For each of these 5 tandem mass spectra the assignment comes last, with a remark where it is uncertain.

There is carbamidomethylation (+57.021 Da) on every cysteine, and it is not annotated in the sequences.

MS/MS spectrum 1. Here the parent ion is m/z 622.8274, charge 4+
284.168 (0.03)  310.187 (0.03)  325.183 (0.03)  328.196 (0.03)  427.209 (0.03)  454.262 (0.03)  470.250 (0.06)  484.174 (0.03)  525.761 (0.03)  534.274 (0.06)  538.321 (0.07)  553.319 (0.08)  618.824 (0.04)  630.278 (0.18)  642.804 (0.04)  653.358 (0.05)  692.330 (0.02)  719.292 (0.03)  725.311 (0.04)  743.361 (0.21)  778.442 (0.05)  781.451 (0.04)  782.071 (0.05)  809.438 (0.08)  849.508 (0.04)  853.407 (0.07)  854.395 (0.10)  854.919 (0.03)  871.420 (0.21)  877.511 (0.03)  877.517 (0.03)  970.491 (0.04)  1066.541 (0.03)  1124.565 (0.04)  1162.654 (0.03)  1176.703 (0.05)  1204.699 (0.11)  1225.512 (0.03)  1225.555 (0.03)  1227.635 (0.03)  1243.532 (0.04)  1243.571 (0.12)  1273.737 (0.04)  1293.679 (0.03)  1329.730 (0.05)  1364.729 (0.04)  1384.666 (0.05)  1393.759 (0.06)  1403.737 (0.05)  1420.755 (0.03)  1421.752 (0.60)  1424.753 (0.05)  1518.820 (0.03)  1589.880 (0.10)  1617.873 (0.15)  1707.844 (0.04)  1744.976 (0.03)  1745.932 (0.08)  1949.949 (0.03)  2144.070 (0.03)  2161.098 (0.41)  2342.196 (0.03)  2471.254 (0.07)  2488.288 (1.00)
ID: AAGKPIDKPNLVCGPVQICWHK, probability 99%
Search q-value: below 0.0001; Protein match: Glutamate decarboxylase (Amuc_0372, B2UN99)
Fragment ions:
y2	284.168
b4-H2O	310.187
b4	328.196
internal KPID	454.262
y3	470.250
internal CWH	484.174
y8-NH3²⁺	525.761
y8²⁺	534.274
b11²⁺	553.319
y4	630.278
y10²⁺	642.804
b7	653.358
y11²⁺	692.330
y5	743.361
b8	781.451
b16²⁺	809.438
y6-NH3	854.395
y6	871.420
y7	970.491
y9	1124.565
a12	1176.703
b12	1204.699
b13	1364.729
a14	1393.759
b14-H2O	1403.737
b14	1421.752
a16	1589.880
b16	1617.873
y14	1707.844
b17	1745.932
y18-NH3	2144.070
y18	2161.098
b21	2342.196
prec	2488.288

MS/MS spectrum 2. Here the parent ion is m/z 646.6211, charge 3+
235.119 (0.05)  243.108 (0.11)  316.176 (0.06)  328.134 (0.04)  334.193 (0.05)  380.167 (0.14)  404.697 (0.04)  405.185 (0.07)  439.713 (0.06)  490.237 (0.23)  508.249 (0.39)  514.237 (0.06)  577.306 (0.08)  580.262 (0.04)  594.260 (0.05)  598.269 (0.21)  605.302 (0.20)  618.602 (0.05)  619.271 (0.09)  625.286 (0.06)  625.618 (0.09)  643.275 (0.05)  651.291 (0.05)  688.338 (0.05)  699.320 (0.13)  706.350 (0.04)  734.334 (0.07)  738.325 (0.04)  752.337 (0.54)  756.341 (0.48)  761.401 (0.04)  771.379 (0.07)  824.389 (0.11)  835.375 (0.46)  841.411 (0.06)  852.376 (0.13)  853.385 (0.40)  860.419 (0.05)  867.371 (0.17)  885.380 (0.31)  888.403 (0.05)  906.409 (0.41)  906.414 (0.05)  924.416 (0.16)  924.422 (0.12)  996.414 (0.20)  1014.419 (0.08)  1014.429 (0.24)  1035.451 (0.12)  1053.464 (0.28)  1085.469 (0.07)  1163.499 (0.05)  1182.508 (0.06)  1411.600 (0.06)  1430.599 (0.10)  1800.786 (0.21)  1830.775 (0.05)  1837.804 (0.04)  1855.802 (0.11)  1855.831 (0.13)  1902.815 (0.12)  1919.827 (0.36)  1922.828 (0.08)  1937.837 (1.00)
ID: HPVSSPM(ox)TAEEGTAFHHS, probability 99%
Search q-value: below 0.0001; Protein match: Glutamate decarboxylase (Amuc_0372, B2UN99)
Fragment ions:
b2	235.119
y2	243.108
b3-H2O	316.176
y3	380.167
b5-H2O	490.237
b5	508.249
a6	577.306
y5-H2O	580.262
y5	598.269
b6	605.302
prec-CH4SO³⁺	625.286
prec-CH4SO³⁺ isotope	625.618
b7-CH4SO	688.338
y6	699.320
b7-H2O	734.334
y7-H2O	738.325
b7	752.337
y7	756.341
b8-H2O	835.375
y16²⁺	852.376
b8	853.385
b9-CH4SO	860.419
y8-H2O	867.371
y8	885.380
b9-H2O	906.414
b9	924.422
y9-H2O	996.414
y9	1014.429
b10-H2O	1035.451
b10	1053.464
y10	1085.469
b11	1182.508
y13	1430.599
y17	1800.786
prec	1937.837

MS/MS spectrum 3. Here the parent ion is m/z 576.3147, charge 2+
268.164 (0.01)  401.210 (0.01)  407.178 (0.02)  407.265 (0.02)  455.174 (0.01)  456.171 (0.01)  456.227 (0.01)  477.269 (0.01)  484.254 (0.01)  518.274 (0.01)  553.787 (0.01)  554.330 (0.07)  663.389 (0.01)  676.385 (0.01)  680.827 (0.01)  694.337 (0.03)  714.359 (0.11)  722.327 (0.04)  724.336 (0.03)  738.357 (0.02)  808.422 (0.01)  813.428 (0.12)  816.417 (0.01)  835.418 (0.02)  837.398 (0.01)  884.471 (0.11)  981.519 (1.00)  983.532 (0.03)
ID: GIPAVCFFIK, probability 99%
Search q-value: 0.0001; Protein match: Glutamate decarboxylase (Amuc_0372, B2UN99)
Fragment ions:
b3	268.164
y3	407.265
internal CFF	455.174
y4	554.330
y5	714.359
internal PAVCFF	722.327
y6	813.428
y7	884.471
y8	981.519

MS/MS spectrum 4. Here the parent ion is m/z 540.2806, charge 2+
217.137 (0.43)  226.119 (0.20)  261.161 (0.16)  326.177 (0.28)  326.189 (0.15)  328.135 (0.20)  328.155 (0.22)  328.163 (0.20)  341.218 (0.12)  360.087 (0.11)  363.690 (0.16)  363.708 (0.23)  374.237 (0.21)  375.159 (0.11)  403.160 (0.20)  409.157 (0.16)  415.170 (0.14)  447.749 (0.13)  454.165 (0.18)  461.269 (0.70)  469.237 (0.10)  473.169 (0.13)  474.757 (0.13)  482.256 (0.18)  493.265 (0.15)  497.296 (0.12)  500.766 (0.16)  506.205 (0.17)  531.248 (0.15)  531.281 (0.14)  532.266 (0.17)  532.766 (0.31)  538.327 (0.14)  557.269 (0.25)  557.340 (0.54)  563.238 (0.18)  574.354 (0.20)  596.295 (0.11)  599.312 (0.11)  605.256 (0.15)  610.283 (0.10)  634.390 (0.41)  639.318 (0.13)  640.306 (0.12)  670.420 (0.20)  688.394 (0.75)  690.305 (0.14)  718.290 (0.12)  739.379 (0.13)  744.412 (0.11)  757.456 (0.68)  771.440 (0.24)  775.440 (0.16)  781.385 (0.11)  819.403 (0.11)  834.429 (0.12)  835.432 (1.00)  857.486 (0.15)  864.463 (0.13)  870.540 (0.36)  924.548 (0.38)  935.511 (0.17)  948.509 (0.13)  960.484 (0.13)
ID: MLM(ox)NLSINK, probability 50%; else MLM(ox)NISINK, probability 50%
Fragment ions for the first candidate:
a2	217.137
y3	374.237
y4	461.269
y8²⁺	474.757
b4	506.205
prec-H2O²⁺	531.281
y5	574.354
y6	688.394
b7	819.403
y7	835.432
y8	948.509

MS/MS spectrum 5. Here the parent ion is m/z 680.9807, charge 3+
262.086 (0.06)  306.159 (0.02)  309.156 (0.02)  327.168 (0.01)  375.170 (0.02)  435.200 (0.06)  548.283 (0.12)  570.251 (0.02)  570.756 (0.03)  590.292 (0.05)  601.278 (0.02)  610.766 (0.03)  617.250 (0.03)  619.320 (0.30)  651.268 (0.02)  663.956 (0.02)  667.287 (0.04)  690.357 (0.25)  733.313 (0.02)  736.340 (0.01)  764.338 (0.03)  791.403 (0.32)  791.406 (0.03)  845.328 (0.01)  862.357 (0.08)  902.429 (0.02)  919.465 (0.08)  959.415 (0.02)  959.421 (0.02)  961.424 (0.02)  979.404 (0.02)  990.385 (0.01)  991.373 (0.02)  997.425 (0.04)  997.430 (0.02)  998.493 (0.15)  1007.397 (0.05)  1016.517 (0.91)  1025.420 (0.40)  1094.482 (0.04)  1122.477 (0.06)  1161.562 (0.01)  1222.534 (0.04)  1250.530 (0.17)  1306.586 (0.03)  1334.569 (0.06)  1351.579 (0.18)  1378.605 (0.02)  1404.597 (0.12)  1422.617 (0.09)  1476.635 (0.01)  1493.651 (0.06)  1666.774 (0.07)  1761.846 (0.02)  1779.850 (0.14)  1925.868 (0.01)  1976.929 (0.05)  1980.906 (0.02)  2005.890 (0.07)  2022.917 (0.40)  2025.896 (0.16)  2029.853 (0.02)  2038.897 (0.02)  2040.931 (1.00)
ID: NM(ox)IDKDEYPQTAAIEMR, probability 99%
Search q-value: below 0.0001; Protein match: Glutamate decarboxylase (Amuc_0372, B2UN99)
Fragment ions:
b2	262.086
y2	306.159
b3	375.170
y3	435.200
y4	548.283
y10²⁺	590.292
b10-NH3²⁺	617.250
y5	619.320
b11-H2O²⁺	667.287
y6	690.357
b6	733.313
y7	791.406
b7-NH3	845.328
b7	862.357
y8-NH3	902.429
y8	919.465
b8-CH4SO	961.424
a8	997.425
y9	1016.517
b8	1025.420
a9	1094.482
b9	1122.477
y10-H2O	1161.562
a10	1222.534
b10	1250.530
b11	1351.579
b12-H2O	1404.597
b12	1422.617
b13-NH3	1476.635
b13	1493.651
y14	1666.774
y15-H2O	1761.846
y15	1779.850
prec	2040.931

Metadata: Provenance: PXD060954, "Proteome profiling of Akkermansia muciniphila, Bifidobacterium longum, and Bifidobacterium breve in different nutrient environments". Derived from Akkermansia muciniphila ATCC BAA-835. Sample conditions: strain: ATCC BAA-835; treatment: monoculture; medium: BHI base medium; material: cell pellet; time: 24 h. The peptides result from digestion with trypsin. Instrument | timsTOF Pro.